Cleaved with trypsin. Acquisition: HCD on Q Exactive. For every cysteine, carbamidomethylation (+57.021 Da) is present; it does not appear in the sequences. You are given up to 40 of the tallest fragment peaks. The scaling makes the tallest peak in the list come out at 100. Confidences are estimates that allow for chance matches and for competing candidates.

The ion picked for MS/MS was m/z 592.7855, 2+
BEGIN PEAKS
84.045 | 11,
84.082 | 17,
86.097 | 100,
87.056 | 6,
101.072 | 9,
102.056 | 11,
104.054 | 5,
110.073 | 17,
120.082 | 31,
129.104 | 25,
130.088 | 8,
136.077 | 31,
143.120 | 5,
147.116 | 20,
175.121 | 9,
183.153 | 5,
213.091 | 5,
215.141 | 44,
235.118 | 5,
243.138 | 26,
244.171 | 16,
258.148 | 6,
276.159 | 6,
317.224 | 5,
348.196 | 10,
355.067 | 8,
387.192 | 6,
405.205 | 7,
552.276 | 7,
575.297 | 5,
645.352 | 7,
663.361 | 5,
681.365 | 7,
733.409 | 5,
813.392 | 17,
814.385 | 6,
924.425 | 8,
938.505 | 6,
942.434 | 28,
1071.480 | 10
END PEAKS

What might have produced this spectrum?
1. LEEGGFFEEK (prob. 0.99)

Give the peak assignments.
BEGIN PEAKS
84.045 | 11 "immonium E-H2O",
84.082 | 17 "immonium K-NH3",
86.097 | 100 "immonium L/I",
87.056 | 6 "unknown",
101.072 | 9 "unknown",
102.056 | 11 "immonium E",
104.054 | 5 "unknown",
110.073 | 17 "unknown",
120.082 | 31 "immonium F",
129.104 | 25 "y1-H2O",
130.088 | 8 "y1-NH3",
136.077 | 31 "unknown",
143.120 | 5 "unknown",
147.116 | 20 "y1",
175.121 | 9 "unknown",
183.153 | 5 "unknown",
213.091 | 5 "unknown",
215.141 | 44 "a2",
235.118 | 5 "unknown",
243.138 | 26 "b2",
244.171 | 16 "unknown",
258.148 | 6 "y2-H2O",
276.159 | 6 "y2",
317.224 | 5 "unknown",
348.196 | 10 "unknown",
355.067 | 8 "unknown",
387.192 | 6 "y3-H2O",
405.205 | 7 "y3",
552.276 | 7 "y4",
575.297 | 5 "unknown",
645.352 | 7 "unknown",
663.361 | 5 "unknown",
681.365 | 7 "unknown",
733.409 | 5 "unknown",
813.392 | 17 "y7",
814.385 | 6 "unknown",
924.425 | 8 "y8-H2O",
938.505 | 6 "unknown",
942.434 | 28 "y8",
1071.480 | 10 "y9"
END PEAKS

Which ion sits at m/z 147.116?
The identity of the m/z 147.116 peak is y1: the last residue (K), charge 1+.